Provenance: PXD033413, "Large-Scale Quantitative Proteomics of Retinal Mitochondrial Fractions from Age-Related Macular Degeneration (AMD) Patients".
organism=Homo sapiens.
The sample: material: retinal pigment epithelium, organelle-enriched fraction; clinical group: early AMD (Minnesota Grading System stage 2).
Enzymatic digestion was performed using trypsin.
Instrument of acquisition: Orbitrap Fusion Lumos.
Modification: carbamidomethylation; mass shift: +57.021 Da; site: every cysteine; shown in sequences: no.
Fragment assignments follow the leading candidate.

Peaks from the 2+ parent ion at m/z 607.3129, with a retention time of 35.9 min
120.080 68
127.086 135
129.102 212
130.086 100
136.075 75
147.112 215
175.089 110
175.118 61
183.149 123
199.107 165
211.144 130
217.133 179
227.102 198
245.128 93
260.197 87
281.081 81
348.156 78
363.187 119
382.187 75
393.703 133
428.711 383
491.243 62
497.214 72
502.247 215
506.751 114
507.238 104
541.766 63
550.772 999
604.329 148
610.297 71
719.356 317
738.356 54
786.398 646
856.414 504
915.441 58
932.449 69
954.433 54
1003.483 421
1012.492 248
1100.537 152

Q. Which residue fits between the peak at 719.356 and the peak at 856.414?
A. They sit 137.058 apart, and that matches histidine (H) (residue mass 137.059).

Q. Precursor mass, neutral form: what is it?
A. 1212.611 Da = 2 × (m/z − 1.00728).

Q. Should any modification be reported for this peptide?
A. Nope.

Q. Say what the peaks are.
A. 147.112 is y1 | 363.187 is y3 | 491.243 is y4 | 604.329 is y5 | 719.356 is y6 | 856.414 is y7 | 428.711 is y7(2+) | 1003.483 is y8 | 502.247 is y8(2+) | 1100.537 is y9 | 550.772 is y9(2+) | 211.144 is b2 | 610.297 is b5 | 129.102 is y1-18 | 130.086 is y1-17 | 541.766 is y9-18(2+) | 183.149 is a2 | 217.133 is internal PF-28 | 245.128 is internal PF | 382.187 is internal PFH | 497.214 is internal PFHD | 738.356 is internal PFHDLQ | 120.080 is F immonium

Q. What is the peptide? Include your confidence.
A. IPFHDLQSEK
Est. probability: 0.99

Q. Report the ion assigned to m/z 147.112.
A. The ion y1 gives the peak at m/z 147.112; it corresponds to the last residue (K), charge 1+.